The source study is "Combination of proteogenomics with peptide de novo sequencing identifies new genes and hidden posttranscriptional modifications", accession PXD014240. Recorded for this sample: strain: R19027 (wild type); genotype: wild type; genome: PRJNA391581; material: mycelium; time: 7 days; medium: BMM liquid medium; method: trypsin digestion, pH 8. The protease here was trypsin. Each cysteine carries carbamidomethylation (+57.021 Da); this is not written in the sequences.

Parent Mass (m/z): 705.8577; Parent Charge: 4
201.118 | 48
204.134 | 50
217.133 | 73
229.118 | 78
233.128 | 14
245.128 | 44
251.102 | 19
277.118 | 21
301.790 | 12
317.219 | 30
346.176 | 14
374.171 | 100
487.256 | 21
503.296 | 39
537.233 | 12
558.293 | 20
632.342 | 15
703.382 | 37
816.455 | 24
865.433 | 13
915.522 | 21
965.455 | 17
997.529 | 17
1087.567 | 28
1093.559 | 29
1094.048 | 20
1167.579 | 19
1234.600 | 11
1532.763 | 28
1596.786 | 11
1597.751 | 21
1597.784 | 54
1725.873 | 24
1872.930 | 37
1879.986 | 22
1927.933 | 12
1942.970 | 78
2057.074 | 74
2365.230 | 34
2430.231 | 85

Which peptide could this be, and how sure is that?
* LDYPFEIAFKPQHM(+15.99)GN(+0.98)VLAEWLGK (confidence 95%)

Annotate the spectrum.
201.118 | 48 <n/a>
204.134 | 50 <y2>
217.133 | 73 <n/a>
229.118 | 78 <b2>
233.128 | 14 <n/a>
245.128 | 44 <n/a>
251.102 | 19 <n/a>
277.118 | 21 <n/a>
301.790 | 12 <n/a>
317.219 | 30 <y3>
346.176 | 14 <n/a>
374.171 | 100 <b3-H2O>
487.256 | 21 <int. PFEI>
503.296 | 39 <y4>
537.233 | 12 <int. YPFE>
558.293 | 20 <int. PFEIA>
632.342 | 15 <y5>
703.382 | 37 <y6>
816.455 | 24 <y7>
865.433 | 13 <n/a>
915.522 | 21 <y8>
965.455 | 17 <n/a>
997.529 | 17 <n/a>
1087.567 | 28 <y10>
1093.559 | 29 <n/a>
1094.048 | 20 <n/a>
1167.579 | 19 <n/a>
1234.600 | 11 <y11>
1532.763 | 28 <n/a>
1596.786 | 11 <y14>
1597.751 | 21 <n/a>
1597.784 | 54 <n/a>
1725.873 | 24 <n/a>
1872.930 | 37 <n/a>
1879.986 | 22 <n/a>
1927.933 | 12 <n/a>
1942.970 | 78 <y17>
2057.074 | 74 <n/a>
2365.230 | 34 <y21-CH4SO>
2430.231 | 85 <n/a>

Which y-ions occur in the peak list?
y2, y3, y4, y5, y6, y7, y8, y10, y11, y14 and y17.